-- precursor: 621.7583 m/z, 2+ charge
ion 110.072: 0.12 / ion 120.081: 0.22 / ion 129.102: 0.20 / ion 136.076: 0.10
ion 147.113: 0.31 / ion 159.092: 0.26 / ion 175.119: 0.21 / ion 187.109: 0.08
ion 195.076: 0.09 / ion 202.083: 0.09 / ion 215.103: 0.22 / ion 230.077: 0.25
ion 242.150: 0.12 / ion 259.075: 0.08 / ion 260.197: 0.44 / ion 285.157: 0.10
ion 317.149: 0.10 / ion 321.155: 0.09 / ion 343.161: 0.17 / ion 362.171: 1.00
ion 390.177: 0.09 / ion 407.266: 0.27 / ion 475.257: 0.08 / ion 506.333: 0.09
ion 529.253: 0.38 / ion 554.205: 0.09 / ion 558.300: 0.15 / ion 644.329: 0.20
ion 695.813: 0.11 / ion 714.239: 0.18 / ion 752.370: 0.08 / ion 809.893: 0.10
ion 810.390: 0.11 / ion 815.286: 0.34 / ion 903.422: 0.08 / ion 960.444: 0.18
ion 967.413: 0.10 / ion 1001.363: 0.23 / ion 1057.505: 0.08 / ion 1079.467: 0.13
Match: AGIWTC(cam)SC(cam)C(cam)K (firm)
PTMs: carbamidomethylation on C6, carbamidomethylation on C8 and carbamidomethylation on C9 | Calculated mass: 1241.4991 Da | Bond coverage: 5 of 9 | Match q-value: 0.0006 | Neutral mass: 1241.502 Da | Peptide ends: one end was not made by the enzyme | Stretches of unproven order: A1-I3, S7-C9
Peak identities: 129.102 y1-H2O; 147.113 y1; 159.092 W immonium; 242.150 b3; 554.205 y4; 714.239 y5; 815.286 y6; 1001.363 y7

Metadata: The protease here was trypsin. Fragmented by HCD.